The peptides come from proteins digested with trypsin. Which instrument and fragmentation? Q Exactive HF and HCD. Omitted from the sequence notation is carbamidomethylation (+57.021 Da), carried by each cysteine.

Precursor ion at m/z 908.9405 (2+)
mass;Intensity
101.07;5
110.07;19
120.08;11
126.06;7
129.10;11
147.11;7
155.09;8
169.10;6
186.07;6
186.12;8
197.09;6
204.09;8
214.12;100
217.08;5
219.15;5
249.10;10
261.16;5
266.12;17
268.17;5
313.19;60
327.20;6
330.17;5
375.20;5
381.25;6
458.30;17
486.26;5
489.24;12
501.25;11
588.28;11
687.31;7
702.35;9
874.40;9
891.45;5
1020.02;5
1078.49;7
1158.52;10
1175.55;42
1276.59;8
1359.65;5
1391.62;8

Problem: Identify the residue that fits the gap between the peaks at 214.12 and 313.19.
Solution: The residue matching the gap of 99.07 is valine (V), residue mass 99.07.

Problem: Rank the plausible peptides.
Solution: VNVIDTPGFGDNVNNNK, probability 0.99

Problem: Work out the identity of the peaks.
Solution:
imm F: 120.08
y1-H2O: 129.10
y1: 147.11
a2: 186.12
b2-NH3: 197.09
b2: 214.12
int DT: 217.08
y2: 261.16
b3: 313.19
int NVI: 327.20
int IDT: 330.17
y3: 375.20
y4: 489.24
y11(2+): 588.28
y13-H2O(2+): 687.31
y6: 702.35
y8: 874.40
y10: 1078.49
y11-NH3: 1158.52
y11: 1175.55
y12: 1276.59
y13: 1391.62

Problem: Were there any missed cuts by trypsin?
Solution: No, none.

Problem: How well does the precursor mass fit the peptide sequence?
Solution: Compared with the calculated m/z (908.9448), the error amounts to -4.8 ppm.

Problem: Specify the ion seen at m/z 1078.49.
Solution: That's y10 at m/z 1078.49, in other words the last 10 residues (GFGDNVNNNK), charge 1+.

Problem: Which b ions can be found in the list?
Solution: b2 and b3.